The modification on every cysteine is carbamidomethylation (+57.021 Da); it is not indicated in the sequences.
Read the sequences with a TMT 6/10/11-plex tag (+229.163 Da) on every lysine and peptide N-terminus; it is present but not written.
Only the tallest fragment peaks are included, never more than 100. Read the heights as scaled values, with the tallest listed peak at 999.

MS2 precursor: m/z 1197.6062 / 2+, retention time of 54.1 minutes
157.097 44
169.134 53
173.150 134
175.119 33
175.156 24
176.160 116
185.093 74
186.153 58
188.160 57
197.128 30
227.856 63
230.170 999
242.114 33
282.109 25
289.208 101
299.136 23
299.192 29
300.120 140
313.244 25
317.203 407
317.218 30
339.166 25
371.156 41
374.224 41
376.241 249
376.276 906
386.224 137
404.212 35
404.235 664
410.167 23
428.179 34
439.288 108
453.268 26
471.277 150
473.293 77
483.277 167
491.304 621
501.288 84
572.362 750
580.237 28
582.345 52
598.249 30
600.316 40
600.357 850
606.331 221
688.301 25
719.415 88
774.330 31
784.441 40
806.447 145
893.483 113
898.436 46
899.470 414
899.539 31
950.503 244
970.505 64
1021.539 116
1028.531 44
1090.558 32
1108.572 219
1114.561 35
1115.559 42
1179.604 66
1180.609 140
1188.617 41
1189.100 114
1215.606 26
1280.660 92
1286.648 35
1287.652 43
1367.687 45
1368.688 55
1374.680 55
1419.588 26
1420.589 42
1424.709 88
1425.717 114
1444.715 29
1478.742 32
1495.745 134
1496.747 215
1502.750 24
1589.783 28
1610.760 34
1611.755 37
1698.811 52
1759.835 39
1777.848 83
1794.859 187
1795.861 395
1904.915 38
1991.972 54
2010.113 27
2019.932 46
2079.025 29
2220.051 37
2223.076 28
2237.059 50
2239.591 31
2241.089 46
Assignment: SSPVPSDAGSTASAGSSIDDK (0.99)
Mods: only the fixed ones
Elemental formula: C93[13C]8H166N24[15N]2O40
Matched intensity: 82%
Bonds covered: 19 of 20
Residues the ladder does not order: P5-S6
Marked peaks: 230.170 -> cleaved tag | 376.276 -> y1 | 600.357 -> b4 | 572.362 -> a4 | 404.235 -> b2 | 491.304 -> y2 | 899.470 -> b7 | 317.203 -> b1 | 1795.861 -> y17 13C | 376.241 -> a2 | 950.503 -> y7 | 606.331 -> y3 | 1108.572 -> y9 | 1496.747 -> y14 13C | 1794.859 -> y17 | 483.277 -> b3-18 | 806.447 -> y5 | 300.120 -> int(PSD) | 386.224 -> b2-18 | 1495.745 -> y14 | 1021.539 -> y8 | 1189.100 -> precursor-17^2 | 1425.717 -> y13 13C | 893.483 -> y6 | 289.208 -> a1 | 1280.660 -> y11 | 1424.709 -> y13 | 719.415 -> y4 | 501.288 -> b3 | 473.293 -> a3 | 185.093 -> int(SP) | 1179.604 -> y10 | 970.505 -> b8 | 1368.688 -> y12 13C | 169.134 -> int(PV-28) | 582.345 -> b4-18 | 1367.687 -> y12 | 157.097 -> int(SP-28) | 1287.652 -> b12 13C | 1115.559 -> b10 13C | 371.156 -> int(PSDA) | 784.441 -> b6 | 1611.755 -> y15 13C | 1114.561 -> b10 | 1286.648 -> b12 | 428.179 -> int(PSDAG) | 1610.760 -> y15 | 1090.558 -> y9-18 | 197.128 -> int(PV) | 1444.715 -> b14 | 1215.606 -> b11 | 282.109 -> int(PSD-18)

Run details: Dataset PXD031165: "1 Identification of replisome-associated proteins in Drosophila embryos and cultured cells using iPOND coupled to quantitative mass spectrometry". Taxon: Drosophila melanogaster. Conditions of this sample: extract: iPOND streptavidin pull-down of EdU-labelled nascent chromatin; multiplexed conditions: EdU pulse and thymidine chase replicates. The digest was prepared with trypsin. Fragmentation by HCD.